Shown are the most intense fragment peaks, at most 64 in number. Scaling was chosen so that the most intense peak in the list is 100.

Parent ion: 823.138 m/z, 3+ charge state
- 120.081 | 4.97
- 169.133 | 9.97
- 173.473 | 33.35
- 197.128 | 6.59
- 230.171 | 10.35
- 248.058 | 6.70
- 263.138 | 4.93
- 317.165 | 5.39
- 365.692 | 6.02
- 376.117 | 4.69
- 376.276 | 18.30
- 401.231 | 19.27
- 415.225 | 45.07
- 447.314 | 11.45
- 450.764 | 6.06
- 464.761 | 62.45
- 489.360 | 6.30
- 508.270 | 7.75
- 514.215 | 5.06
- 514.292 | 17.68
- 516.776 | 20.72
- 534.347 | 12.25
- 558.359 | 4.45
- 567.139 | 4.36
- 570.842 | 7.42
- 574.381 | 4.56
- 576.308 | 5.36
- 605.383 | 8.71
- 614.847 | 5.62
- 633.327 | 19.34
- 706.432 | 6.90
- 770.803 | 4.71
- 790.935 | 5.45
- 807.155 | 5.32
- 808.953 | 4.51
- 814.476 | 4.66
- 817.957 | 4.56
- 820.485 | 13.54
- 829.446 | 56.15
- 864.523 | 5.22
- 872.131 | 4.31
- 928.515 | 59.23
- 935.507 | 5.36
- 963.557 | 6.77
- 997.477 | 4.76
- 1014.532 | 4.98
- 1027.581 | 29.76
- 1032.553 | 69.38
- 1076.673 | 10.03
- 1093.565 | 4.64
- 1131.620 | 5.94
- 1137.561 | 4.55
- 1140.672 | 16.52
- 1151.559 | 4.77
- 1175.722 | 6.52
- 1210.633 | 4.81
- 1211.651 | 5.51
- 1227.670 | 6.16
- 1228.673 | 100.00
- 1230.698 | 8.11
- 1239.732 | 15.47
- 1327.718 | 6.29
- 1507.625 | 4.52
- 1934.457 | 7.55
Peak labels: 376.276 = y1; 447.314 = y2; 534.347 = y3; 605.383 = y4; 706.432 = y5; 820.485 = y6; 935.507 = y7; 1032.553 = y8; 516.776 = y8(2+); 1131.620 = y9; 1228.673 = y10; 614.847 = y10(2+); 576.308 = b3; 633.327 = b4; 829.446 = b6; 928.515 = b7; 1027.581 = b8; 1140.672 = b9; 1239.732 = b10; 1014.532 = y8-18; 508.270 = y8-17(2+); 1211.651 = y10-17; 1076.673 = b9-64; 169.133 = int. PV-28; 197.128 = int. PV; 230.171 = intact tag
Peptide call: (+229.16)-M(+15.99)QAGPVVVLVPVPDNTASAK(+229.16) (prob. 99%)
Molecular formula: C104[13C]8H189N25[15N]2O32S; Theoretical neutral mass: 2466.3922 Da; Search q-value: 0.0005; Species: Chlamydomonas reinhardtii; Observed mass: 2466.392 Da; Residues whose order the peaks leave open: M1-A3, P5-V6

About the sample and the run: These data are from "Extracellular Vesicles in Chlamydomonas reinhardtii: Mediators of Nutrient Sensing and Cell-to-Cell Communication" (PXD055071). This one is from Chlamydomonas reinhardtii. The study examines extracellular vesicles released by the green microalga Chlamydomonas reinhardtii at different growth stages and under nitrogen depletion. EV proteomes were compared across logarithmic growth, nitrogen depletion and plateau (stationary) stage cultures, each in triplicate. Conditions of this sample: material: extracellular vesicles from culture medium. Peptides were produced with trypsin as the protease. Instrument = Orbitrap Fusion; fragmentation = HCD.